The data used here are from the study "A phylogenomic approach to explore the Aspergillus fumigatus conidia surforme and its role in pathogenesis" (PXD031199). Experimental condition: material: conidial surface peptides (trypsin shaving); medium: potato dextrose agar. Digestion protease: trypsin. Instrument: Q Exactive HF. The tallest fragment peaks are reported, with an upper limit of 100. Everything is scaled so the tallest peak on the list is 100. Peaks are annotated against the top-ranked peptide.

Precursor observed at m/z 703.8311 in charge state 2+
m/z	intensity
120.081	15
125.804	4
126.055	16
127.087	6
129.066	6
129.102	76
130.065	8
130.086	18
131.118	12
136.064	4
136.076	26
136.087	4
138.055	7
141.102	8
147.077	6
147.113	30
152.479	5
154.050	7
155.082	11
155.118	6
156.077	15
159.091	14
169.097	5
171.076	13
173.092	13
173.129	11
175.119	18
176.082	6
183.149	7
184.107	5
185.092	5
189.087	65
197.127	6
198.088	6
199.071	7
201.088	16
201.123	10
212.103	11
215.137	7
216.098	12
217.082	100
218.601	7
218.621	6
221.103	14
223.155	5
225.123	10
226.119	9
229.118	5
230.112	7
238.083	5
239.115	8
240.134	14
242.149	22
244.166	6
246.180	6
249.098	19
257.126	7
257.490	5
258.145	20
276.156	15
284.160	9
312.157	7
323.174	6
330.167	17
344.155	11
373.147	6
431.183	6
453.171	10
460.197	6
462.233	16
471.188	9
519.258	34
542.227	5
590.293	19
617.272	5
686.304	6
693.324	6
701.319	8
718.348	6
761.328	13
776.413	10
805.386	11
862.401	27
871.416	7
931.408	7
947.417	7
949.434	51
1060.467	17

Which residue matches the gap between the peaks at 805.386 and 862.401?
The gap comes to 57.015. The residue that fits is glycine (G), residue mass 57.021.

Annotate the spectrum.
147.113 [y(1)], 276.156 [y(2)], 462.233 [y(3)], 519.258 [y(4)], 590.293 [y(5)], 718.348 [y(6)], 805.386 [y(7)], 862.401 [y(8)], 949.434 [y(9)], 217.082 [b(2)], 330.167 [b(3)], 129.102 [y(1)-H2O], 130.086 [y(1)-NH3], 258.145 [y(2)-H2O], 701.319 [y(6)-NH3], 1060.467 [y(10)-NH3], 199.071 [b(2)-H2O], 312.157 [b(3)-H2O], 189.087 [a(2)], 129.066 [internal-AG], 198.088 [internal-QS-H2O], 216.098 [internal-QS], 242.149 [internal-LQ], 257.126 [internal-QAG], 344.155 [internal-GSQA], 373.147 [internal-GWE], 159.091 [immonium W]

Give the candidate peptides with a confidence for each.
SELQSGSQAGWEK [0.99]